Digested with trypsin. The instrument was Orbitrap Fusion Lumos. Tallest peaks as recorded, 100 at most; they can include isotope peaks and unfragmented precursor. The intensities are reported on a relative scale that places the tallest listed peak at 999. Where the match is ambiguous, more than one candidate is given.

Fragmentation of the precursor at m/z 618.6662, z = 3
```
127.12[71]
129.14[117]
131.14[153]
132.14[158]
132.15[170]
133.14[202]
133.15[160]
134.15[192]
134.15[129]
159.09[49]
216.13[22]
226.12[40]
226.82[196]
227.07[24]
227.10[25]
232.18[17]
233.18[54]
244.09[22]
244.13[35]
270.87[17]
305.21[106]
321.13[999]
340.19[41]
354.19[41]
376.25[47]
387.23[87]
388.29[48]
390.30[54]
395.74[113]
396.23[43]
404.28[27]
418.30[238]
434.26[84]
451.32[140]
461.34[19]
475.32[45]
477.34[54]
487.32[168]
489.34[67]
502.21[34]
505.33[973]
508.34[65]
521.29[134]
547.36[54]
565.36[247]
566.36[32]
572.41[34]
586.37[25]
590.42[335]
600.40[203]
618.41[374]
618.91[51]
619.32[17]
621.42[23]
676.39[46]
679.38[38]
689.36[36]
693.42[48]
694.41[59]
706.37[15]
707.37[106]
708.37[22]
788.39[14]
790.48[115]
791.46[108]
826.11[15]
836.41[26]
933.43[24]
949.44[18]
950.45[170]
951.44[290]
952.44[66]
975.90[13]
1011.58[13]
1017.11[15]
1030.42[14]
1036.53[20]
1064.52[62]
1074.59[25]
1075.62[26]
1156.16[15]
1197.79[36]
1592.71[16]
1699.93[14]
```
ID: (tmtpro)-ESWQ(deam)DLPQNK(tmtpro)
How sure: confident, 99%
Chemical formula: C70[13C]14H130N16[15N]4O26 | Intensity explained: 39% | Cleavages seen: 9 of 9 | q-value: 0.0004 | Observed mass: 1852.977 Da | Order taken from the database: none
Peaks accounted for:
127.12 reporter ion
129.14 reporter ion
131.14 reporter ion
132.14 reporter ion
132.15 reporter ion
133.14 reporter ion
133.15 reporter ion
134.15 reporter ion
134.15 reporter ion
159.09 immonium W
305.21 tag ion
387.23 y4-NH3^2
395.74 y4^2
434.26 b1
451.32 y1
521.29 b2
565.36 y2
566.36 y2 isotope
676.39 y3-NH3
679.38 a3
689.36 b3-H2O
693.42 y3
707.37 b3
708.37 b3 isotope
790.48 y4
836.41 b4
933.43 b5-H2O
951.44 b5
952.44 b5 isotope
1036.53 a6
1064.52 b6